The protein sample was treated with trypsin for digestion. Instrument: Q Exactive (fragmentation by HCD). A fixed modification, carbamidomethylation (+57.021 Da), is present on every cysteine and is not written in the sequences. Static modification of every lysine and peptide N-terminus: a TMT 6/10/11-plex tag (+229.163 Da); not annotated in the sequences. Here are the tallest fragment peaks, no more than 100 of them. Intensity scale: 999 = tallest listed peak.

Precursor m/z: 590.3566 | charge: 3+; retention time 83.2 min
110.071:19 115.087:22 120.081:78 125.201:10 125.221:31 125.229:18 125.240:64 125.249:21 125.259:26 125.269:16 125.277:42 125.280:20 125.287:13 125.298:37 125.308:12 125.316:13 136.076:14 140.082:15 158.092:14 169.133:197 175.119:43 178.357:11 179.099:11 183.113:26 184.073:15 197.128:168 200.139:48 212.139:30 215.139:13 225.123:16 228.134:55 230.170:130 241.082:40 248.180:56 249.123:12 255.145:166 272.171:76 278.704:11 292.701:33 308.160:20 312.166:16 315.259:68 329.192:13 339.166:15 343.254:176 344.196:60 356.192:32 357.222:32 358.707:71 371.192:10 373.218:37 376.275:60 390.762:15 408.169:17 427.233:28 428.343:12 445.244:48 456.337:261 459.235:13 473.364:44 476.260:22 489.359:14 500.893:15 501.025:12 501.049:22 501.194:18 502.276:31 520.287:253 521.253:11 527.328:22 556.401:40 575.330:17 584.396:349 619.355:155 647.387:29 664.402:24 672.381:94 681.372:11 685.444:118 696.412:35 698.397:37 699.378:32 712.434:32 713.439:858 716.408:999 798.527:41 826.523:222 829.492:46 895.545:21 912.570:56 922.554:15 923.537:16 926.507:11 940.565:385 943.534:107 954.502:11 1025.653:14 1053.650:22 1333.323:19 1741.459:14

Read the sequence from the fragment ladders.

The precursor, m/z 590.3566 with charge state 3+, has neutral mass 1768.048 Da.

Take water plus a proton (19.018) as the start and read the y series from the C-terminus:
y1 175.119: +156.101 = R
y2 272.171: +97.052 = P
y3 373.218: +101.047 = T
y4 520.287: +147.069 = F
y5 619.355: +99.068 = V
y6 716.408: +97.053 = P
y7 829.492: +113.084 = L/I
y8 943.534: +114.042 = N
From the last y ion up to MH+: 825.52 = a gap (residues unknown)

b ladder from the N-terminus, baseline proton = 1.007:
b1 343.254: +342.247 = L/I with the terminal +229.16
b2 456.337: +113.083 = L/I
b3 584.396: +128.059 = Q
b4 713.439: +129.043 = E
b5 826.523: +113.084 = L/I
b6 940.565: +114.042 = N
b7 1053.650: +113.085 = L/I

ILQEINIPVFTPR, calculated mass 1768.045 Da, is the peptide that was matched. The mass differences alone cannot distinguish L from I.

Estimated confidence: confident, 99%
Fragment ions:
* 120.081 = immonium F
* 158.092 = y(1)-17
* 169.133 = PV-28 internal
* 175.119 = y(1)
* 197.128 = PV internal
* 200.139 = IN-28 internal
* 228.134 = IN internal
* 230.170 = tag ion
* 249.123 = FT internal
* 255.145 = y(2)-17
* 272.171 = y(2)
* 315.259 = a(1)
* 343.254 = b(1)
* 344.196 = PVF internal
* 356.192 = y(3)-17
* 358.707 = y(6)^2+
* 371.192 = LQE internal
* 373.218 = y(3)
* 428.343 = a(2)
* 445.244 = PVFT internal
* 456.337 = b(2)
* 502.276 = y(4)-18
* 520.287 = y(4)
* 556.401 = a(3)
* 584.396 = b(3)
* 619.355 = y(5)
* 685.444 = a(4)
* 696.412 = b(4)-17
* 698.397 = y(6)-18
* 699.378 = y(6)-17
* 713.439 = b(4)
* 716.408 = y(6)
* 798.527 = a(5)
* 826.523 = b(5)
* 829.492 = y(7)
* 912.570 = a(6)
* 922.554 = b(6)-18
* 923.537 = b(6)-17
* 926.507 = y(8)-17
* 940.565 = b(6)
* 943.534 = y(8)
* 1025.653 = a(7)
* 1053.650 = b(7)